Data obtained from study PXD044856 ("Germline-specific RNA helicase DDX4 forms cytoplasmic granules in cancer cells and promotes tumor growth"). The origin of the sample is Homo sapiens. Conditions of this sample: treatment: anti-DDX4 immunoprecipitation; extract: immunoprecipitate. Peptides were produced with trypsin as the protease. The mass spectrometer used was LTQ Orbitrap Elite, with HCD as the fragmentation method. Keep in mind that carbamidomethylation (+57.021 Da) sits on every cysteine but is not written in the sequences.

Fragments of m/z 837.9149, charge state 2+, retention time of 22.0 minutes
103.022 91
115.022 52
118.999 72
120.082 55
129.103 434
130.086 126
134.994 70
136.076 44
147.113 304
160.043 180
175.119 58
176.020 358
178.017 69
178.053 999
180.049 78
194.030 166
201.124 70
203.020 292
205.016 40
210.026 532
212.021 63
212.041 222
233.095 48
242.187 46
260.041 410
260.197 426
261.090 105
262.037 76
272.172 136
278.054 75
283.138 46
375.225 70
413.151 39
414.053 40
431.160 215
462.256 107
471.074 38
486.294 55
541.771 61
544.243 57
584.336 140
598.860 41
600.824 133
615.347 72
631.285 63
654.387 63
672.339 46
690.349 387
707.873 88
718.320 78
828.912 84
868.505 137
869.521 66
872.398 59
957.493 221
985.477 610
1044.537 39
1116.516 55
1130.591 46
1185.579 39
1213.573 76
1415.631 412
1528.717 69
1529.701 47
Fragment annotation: y_1 +K at 147.113, y_2 +L at 260.197, y_3 +D at 375.225, y_4 +S at 462.256, y_6 +PM at 690.349, y_10 at 1044.537, y_11^2 +R at 600.824, y_13^2 +VD at 707.873, b_2 +ME at 261.090, b_5 +VDR at 631.285, b_6 +S at 718.320, b_8 +PG at 872.398, b_9 +L at 985.477, b_10^2 +P at 541.771, b_11 +M at 1213.573, b_13 +SD at 1415.631, b_14 +L at 1528.717, y_1-H2O at 129.103, y_1-NH3 at 130.086, y_2-H2O at 242.187, y_6-H2O at 672.339, a_2 at 233.095, a_11 at 1185.579, p-H2O^2 at 828.912, internal PMSD at 431.160, internal PMSDL at 544.243
Suggested sequence: MEVDRSPGLPMSDLK (prob. 99%)
Mods: none; Error: +2.1 ppm; Intensity explained: 44%; Bonds covered: 11 of 14; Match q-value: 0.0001; Source protein: Myosin phosphatase Rho-interacting protein (MPRIP, Q6WCQ1); Residues: 614-628